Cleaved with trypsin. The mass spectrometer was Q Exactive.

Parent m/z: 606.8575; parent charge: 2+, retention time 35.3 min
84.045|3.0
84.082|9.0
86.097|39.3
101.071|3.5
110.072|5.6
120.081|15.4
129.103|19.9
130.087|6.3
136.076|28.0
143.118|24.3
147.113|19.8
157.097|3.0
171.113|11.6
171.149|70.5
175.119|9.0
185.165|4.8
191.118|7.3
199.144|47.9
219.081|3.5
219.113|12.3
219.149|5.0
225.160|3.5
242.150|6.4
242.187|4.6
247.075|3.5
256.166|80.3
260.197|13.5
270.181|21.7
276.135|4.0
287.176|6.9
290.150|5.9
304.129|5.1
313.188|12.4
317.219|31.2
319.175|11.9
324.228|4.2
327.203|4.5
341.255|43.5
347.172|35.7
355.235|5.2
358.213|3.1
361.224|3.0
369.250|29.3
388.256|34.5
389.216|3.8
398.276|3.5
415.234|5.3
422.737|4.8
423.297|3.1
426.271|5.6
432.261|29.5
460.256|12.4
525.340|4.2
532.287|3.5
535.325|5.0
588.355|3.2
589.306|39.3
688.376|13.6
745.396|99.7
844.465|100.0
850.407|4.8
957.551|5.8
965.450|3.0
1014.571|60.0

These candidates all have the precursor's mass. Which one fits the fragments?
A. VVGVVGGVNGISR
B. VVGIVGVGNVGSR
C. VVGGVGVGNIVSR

Candidate B. Looking at matched b and y ions, we get 7 for A, 14 for B and 8 for C.

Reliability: near certain, 99%
Assigned peaks: 86.097 -> L/I immonium, 129.103 -> internal VG-CO, 143.118 -> internal GI-CO, 157.097 -> internal VG, 171.113 -> internal GI, 171.149 -> a2, 175.119 -> y1, 199.144 -> b2, 256.166 -> b3, 270.181 -> internal VGI, 313.188 -> internal VGVG, 319.175 -> y3, 327.203 -> internal GIVG, 341.255 -> a4, 369.250 -> b4, 422.737 -> y9++, 525.340 -> b6, 532.287 -> y5, 589.306 -> y6, 688.376 -> y7, 745.396 -> y8, 844.465 -> y9, 957.551 -> y10, 1014.571 -> y11